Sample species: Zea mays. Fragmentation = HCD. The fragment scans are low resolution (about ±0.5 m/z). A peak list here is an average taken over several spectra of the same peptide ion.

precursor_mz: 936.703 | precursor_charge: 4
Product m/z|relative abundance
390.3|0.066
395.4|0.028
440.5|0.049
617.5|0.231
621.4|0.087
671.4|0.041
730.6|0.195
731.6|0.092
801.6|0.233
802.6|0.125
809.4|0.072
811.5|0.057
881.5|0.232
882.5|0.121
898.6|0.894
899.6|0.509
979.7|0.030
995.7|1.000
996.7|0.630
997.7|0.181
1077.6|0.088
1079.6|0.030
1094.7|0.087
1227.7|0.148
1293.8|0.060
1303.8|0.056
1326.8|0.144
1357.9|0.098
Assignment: QVMEAMHAPVYFETYDVHGDMPTVPPAIIESIR (0.60)
Peak labels:
mz,ion
617.5,y5
730.6,y6
801.6,y7
898.6,y8
995.7,y9
809.4,b7-H2O
881.5,b8-NH3
1077.6,b10-NH3
1094.7,y10 or b10
731.6,y6+i
802.6,y7+i
882.5,b8-NH3+i
899.6,y8+i
996.7,y9+i